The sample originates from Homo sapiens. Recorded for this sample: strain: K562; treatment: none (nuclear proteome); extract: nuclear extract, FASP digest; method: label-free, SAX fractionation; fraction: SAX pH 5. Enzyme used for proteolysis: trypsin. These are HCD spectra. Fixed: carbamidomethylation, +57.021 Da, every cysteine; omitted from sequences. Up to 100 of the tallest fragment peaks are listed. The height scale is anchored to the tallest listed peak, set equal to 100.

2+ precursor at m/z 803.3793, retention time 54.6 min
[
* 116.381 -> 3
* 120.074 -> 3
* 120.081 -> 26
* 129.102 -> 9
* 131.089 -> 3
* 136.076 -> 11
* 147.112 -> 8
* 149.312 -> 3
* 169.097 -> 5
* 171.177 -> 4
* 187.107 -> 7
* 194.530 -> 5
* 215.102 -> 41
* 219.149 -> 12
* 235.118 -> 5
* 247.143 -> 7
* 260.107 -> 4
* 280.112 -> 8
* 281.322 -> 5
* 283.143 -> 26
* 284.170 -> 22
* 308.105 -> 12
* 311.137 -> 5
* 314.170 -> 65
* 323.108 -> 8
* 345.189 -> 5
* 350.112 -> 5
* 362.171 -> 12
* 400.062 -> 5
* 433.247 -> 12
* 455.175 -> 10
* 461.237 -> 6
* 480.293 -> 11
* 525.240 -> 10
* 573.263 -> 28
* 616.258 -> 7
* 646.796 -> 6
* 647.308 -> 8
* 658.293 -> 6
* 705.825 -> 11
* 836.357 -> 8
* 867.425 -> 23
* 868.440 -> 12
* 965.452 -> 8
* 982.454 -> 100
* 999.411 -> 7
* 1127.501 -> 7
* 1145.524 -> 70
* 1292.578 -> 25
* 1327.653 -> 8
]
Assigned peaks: 147.112 (y1 +K) | 284.170 (y2 +H) | 480.293 (y4 +PV) | 867.425 (y8) | 982.454 (y9 +N[Deamidated]) | 1145.524 (y10 +Y) | 573.263 (y10²⁺) | 1292.578 (y11 +F) | 646.796 (y11²⁺) | 215.102 (b2 +VD) | 314.170 (b3 +V) | 461.237 (b4 +F) | 129.102 (y1-H2O) | 1127.501 (y10-H2O) | 187.107 (a2) | 219.149 (internal VF-CO) | 247.143 (internal VF) | 283.143 (internal FY-CO) | 311.137 (internal FY) | 362.171 (internal DVF) | 120.081 (imm. F) | 136.076 (imm. Y)
Best candidate: VDVFYN[Deamidated]GENSPVHK
Reliability: 99%
Other possibilities: none in contention
PTMs: deamidation on N6
Theoretical neutral mass: 1604.7471 Da
Mass error: -1.9 ppm
Explained intensity: 73%
Bond coverage: 8 of 13
Protein: Mitochondrial translation release factor in rescue (MTRFR, Q9H3J6)
Organism: Homo sapiens
Observed mass: 1604.744 Da
Residues the ladder does not order: V1-D2, G7-S10, P11-V12